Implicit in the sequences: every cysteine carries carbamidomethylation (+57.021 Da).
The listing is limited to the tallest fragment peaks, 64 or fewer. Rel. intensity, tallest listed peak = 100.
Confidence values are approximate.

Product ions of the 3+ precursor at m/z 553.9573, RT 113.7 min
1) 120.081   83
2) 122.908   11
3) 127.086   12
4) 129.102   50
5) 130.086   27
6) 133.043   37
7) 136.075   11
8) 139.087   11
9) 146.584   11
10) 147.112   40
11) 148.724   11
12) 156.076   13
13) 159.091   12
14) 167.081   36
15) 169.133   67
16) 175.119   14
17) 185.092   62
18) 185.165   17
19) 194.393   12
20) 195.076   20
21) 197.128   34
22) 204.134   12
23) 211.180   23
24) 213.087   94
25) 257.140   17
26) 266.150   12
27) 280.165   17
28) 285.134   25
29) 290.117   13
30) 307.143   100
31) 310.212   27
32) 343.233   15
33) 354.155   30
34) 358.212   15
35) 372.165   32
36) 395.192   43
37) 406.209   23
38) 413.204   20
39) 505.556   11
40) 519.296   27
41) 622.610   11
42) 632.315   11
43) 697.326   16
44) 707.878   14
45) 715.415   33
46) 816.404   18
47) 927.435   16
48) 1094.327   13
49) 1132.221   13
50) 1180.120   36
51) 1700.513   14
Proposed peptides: {"[Delta:H(2)C(2)]-EGISFHFTPVLVCK": "90%"}
Mods: an acetaldehyde adduct on the N-terminus; Intensity explained: 71%; Bond coverage: 8 of 13; From protein: ADP-dependent glucokinase (ADPGK, Q9BRR6); Location: 458-471; Taxon: Homo sapiens; Order taken from the database: E1-G2, I3-S4, F5-H6, F7-T8, P9-V10
What each peak is:
1) 120.081   83 [immonium F]
2) 122.908   11 [n/a]
3) 127.086   12 [n/a]
4) 129.102   50 [y1-18]
5) 130.086   27 [y1-17]
6) 133.043   37 [immonium C(cam)]
7) 136.075   11 [n/a]
8) 139.087   11 [n/a]
9) 146.584   11 [n/a]
10) 147.112   40 [y1]
11) 148.724   11 [n/a]
12) 156.076   13 [n/a]
13) 159.091   12 [n/a]
14) 167.081   36 [n/a]
15) 169.133   67 [internal PV-28]
16) 175.119   14 [n/a]
17) 185.092   62 [a2]
18) 185.165   17 [n/a]
19) 194.393   12 [n/a]
20) 195.076   20 [b2-18]
21) 197.128   34 [internal PV]
22) 204.134   12 [n/a]
23) 211.180   23 [n/a]
24) 213.087   94 [b2]
25) 257.140   17 [internal FH-28]
26) 266.150   12 [n/a]
27) 280.165   17 [n/a]
28) 285.134   25 [internal FH]
29) 290.117   13 [y2-17]
30) 307.143   100 [y2]
31) 310.212   27 [internal PVL]
32) 343.233   15 [n/a]
33) 354.155   30 [internal SFH-18]
34) 358.212   15 [y6^2]
35) 372.165   32 [internal SFH]
36) 395.192   43 [b4-18]
37) 406.209   23 [y3]
38) 413.204   20 [b4]
39) 505.556   11 [n/a]
40) 519.296   27 [y4]
41) 622.610   11 [n/a]
42) 632.315   11 [n/a]
43) 697.326   16 [b6]
44) 707.878   14 [n/a]
45) 715.415   33 [y6]
46) 816.404   18 [n/a]
47) 927.435   16 [b8-18]
48) 1094.327   13 [n/a]
49) 1132.221   13 [n/a]
50) 1180.120   36 [n/a]
51) 1700.513   14 [n/a]

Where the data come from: Sample species: Homo sapiens. The sample: strain: OCI-AML5; material: cells. Enzymatic digestion was performed using trypsin. Spectra were recorded on Q Exactive HF using HCD fragmentation.